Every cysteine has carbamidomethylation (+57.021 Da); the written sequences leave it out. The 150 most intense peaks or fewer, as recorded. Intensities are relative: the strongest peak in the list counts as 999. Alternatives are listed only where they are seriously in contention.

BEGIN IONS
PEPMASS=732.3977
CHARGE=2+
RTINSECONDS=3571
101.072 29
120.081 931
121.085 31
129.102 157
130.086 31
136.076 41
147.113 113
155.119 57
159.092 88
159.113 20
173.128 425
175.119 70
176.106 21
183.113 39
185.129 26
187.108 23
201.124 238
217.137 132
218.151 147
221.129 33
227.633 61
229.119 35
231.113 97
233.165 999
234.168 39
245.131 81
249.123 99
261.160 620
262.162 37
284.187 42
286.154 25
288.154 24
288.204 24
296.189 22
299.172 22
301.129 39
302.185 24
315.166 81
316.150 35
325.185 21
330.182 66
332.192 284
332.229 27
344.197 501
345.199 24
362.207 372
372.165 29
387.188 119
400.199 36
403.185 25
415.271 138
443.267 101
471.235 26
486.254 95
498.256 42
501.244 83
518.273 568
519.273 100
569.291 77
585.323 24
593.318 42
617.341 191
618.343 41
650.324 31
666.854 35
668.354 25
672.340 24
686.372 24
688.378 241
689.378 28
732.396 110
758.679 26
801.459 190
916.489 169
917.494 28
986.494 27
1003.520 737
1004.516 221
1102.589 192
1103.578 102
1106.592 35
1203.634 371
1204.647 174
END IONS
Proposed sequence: LFTVSDLAVWNAK (very strong, 99%)
Mods: none | Share of listed intensity explained: 83% | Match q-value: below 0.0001 | Neutral mass: 1462.781 Da | Order not fixed by the main ion series: L1-F2
Peak annotations:
120.08  Imm-F
121.09  Imm-F 13C
129.10  y1-H2O
130.09  y1-NH3
147.11  y1
159.09  Imm-W
159.11  int(VS-CO)
185.13  int(LA)
187.11  int(VS)
201.12  y2-NH3
218.15  y2
221.13  int(FT-CO)
229.12  int(DL)
231.11  int(FT-H2O)
233.17  a2
234.17  a2 13C
249.12  int(FT)
261.16  b2
262.16  b2 13C
286.15  int(VW)
288.15  int(TVS)
301.13  int(WN)
315.17  y3-NH3
316.15  int(SDL)
332.19  y3
344.20  b3-H2O
345.20  b3-H2O 13C
362.21  b3
372.17  int(WNA)
387.19  int(SDLA)
400.20  int(VWN)
403.19  int(TVSD)
443.27  b4-H2O
471.24  int(AVWN)
501.24  y4-NH3
518.27  y4
519.27  y4 13C
593.32  y11-H2O^2+
617.34  y5
618.34  y5 13C
666.85  y12-H2O^2+
688.38  y6
689.38  y6 13C
732.40  precursor^2+
801.46  y7
916.49  y8
917.49  y8 13C
986.49  y9-NH3
1003.52  y9
1004.52  y9 13C
1102.59  y10
1203.63  y11
1204.65  y11 13C

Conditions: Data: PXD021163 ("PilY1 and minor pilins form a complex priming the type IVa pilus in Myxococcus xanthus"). The biological material was derived from Myxococcus xanthus DK 1622. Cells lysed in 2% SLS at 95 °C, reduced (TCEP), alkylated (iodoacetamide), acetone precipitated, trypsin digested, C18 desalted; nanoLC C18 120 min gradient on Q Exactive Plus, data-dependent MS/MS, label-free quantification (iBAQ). Sample details: strain: DK1622 derivative. The digestion used trypsin.